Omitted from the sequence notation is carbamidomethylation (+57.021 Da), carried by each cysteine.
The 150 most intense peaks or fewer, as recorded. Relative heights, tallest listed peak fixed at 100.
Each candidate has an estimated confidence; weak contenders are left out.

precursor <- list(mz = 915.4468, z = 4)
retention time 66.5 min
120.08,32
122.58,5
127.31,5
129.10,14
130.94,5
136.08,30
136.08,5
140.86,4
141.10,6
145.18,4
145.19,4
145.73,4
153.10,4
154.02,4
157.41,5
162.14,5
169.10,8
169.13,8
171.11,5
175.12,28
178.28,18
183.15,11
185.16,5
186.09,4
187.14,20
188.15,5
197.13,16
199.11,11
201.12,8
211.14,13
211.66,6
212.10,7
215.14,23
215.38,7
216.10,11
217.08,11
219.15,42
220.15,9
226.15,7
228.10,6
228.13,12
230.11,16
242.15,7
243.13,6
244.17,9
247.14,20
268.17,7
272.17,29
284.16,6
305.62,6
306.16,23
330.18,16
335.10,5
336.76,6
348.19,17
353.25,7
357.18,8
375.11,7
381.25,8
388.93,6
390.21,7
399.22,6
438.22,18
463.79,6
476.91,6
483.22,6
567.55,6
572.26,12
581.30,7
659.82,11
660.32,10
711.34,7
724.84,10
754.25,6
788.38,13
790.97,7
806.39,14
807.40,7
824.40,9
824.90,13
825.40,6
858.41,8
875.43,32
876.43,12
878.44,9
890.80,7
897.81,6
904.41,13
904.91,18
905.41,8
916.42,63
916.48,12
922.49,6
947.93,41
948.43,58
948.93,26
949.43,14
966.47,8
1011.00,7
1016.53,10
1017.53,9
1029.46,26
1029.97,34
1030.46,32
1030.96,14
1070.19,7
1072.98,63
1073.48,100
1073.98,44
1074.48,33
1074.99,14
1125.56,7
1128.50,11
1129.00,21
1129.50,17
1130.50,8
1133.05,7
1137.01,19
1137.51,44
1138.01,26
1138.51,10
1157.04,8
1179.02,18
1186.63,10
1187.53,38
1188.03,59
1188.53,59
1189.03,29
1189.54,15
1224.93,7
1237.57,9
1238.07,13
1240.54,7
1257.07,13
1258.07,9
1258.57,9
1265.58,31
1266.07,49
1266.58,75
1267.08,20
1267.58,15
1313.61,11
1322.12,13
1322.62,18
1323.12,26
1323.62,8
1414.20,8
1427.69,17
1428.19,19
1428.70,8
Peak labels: 175.12 -> y1 +R | 306.16 -> y2 +M | 572.26 -> y4 +HE | 875.43 -> y6 +FR | 438.22 -> y6++ | 659.82 -> y10++ | 824.40 -> y13++ +SLE | 904.41 -> y14++ +C | 947.93 -> y15++ +S | 1029.46 -> y16++ +Y | 1072.98 -> y17++ +S | 1137.01 -> y18++ +Q | 1187.53 -> y19++ +T | 1265.58 -> y21++ +GV | 1322.12 -> y22++ +I | 247.14 -> b2 +FV | 348.19 -> b3 +T | 806.39 -> b7 | 1016.53 -> b9 +PL | 1186.63 -> b11 +IG | 711.34 -> y5-NH3 | 858.41 -> y6-NH3 | 1128.50 -> y18-NH3++ | 1179.02 -> y19-NH3++ | 1257.07 -> y21-NH3++ | 1313.61 -> y22-NH3++ | 330.18 -> b3-H2O | 788.38 -> b7-H2O | 219.15 -> a2 | 171.11 -> IG internal | 183.15 -> PL-CO internal | 187.14 -> TL-CO internal | 197.13 -> TL-H2O internal | 199.11 -> TP internal | 201.12 -> VT internal | 211.14 -> PL internal | 212.10 -> TQ-H2O internal | 215.14 -> TL internal | 216.10 -> QS internal | 217.08 -> DT internal | 230.11 -> TQ internal | 242.15 -> QI internal | 243.13 -> LE internal | 381.25 -> PLIG internal | 120.08 -> F immonium | 136.08 -> Y immonium | 188.15 -> TL-CO internal M+1 | 220.15 -> a2 M+1 | 660.32 -> y10++ M+1 | 807.40 -> b7 M+1 | 824.90 -> y13++ M+1 | 825.40 -> y13++ M+2 | 876.43 -> y6 M+1 | 904.91 -> y14++ M+1 | 905.41 -> y14++ M+2 | 948.43 -> y15++ M+1 | 948.93 -> y15++ M+2 | 949.43 -> y15++ M+3 | 1017.53 -> b9 M+1 | 1029.97 -> y16++ M+1 | 1030.46 -> y16++ M+2 | 1030.96 -> y16++ M+3 | 1073.48 -> y17++ M+1 | 1073.98 -> y17++ M+2 | 1074.48 -> y17++ M+3 | 1129.00 -> y18-NH3++ M+1 | 1129.50 -> y18-NH3++ M+2 | 1137.51 -> y18++ M+1 | 1138.01 -> y18++ M+2 | 1138.51 -> y18++ M+3 | 1188.03 -> y19++ M+1 | 1188.53 -> y19++ M+2 | 1189.03 -> y19++ M+3 | 1266.07 -> y21++ M+1 | 1266.58 -> y21++ M+2 | 1267.08 -> y21++ M+3 | 1322.62 -> y22++ M+1 | 1323.12 -> y22++ M+2 | 1323.62 -> y22++ M+3
Suggested sequence: FVTLEDTPLIGVTQSYSCSLEQISDFRHEMR
How sure: 0.99
Competing matches: -
Modified residues: only the fixed ones
Explained intensity: 74%
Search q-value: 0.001
Neutral mass: 3657.758 Da
Order not fixed by the main ion series: F1-V2, L4-T7, P8-L9, S19-E21, Q22-D25, F26-R27, H28-E29

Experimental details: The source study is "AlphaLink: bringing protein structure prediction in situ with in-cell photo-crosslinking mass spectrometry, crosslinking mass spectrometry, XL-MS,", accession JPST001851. Source species: Escherichia coli. Experimental condition: run type: fraction series; strain: K12; material: cells; treatment: photo-leucine labelling and in-cell UV crosslinking; dose: 0.75 mM photo-leucine; time: 22 h growth; medium: M9 minimal medium with 0.2% glucose; extract: membrane fraction, crosslinked peptides enriched by SCX and SEC; fraction: SCX18_SEC6. The enzyme used for digestion was trypsin. Note that the instrument was Orbitrap Fusion Lumos.